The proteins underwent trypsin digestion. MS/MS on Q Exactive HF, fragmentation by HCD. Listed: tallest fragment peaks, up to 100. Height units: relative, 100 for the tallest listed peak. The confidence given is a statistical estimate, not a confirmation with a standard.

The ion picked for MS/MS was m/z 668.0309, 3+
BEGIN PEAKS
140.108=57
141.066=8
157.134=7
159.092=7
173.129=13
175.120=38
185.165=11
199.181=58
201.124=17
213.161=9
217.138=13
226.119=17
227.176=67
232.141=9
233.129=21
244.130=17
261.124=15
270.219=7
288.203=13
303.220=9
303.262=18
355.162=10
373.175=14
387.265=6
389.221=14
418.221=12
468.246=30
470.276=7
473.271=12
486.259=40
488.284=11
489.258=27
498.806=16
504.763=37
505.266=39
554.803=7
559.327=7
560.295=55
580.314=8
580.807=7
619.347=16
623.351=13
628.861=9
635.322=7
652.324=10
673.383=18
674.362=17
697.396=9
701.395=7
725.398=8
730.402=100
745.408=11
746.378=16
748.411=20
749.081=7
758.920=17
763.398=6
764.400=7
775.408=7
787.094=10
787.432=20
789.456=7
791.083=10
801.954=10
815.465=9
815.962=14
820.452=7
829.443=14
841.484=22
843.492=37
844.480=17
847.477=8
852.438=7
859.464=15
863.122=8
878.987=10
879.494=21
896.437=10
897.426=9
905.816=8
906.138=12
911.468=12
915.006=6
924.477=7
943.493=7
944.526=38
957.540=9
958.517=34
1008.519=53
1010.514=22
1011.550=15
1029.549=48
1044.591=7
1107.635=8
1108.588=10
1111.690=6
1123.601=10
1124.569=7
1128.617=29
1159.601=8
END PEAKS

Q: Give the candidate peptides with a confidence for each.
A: [+42.0106]-SDKLPYKVADIGLAAWGR
Probability correct: 99%
Lower-ranked matches: none

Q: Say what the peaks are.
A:
730.40: y(7)
560.30: y(5)
1029.55: y(10)
486.26: b(4)
175.12: y(1)
843.49: y(8)
958.52: y(9)
468.25: b(4)-H2O
1128.62: y(11)
489.26: y(4)
748.41: b(14)-H2O^2
673.38: y(6)
758.92: y(14)^2
746.38: b(6)
1011.55: y(10)-H2O
815.96: y(15)^2+i
373.18: b(3)
389.22: internal PYK
418.22: y(3)
355.16: b(3)-H2O
815.47: y(15)^2
232.14: y(2)
628.86: y(12)^2
580.31: b(10)^2
1159.60: b(10)
559.33: internal PYKVA
701.40: y(13)-H2O^2
159.09: Imm-W
1044.59: b(9)

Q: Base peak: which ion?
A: Assignment for m/z 730.402: y(7), i.e. the last 7 residues (GLAAWGR), charge 1+.

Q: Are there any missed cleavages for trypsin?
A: Missed after K3 and K7; count 2.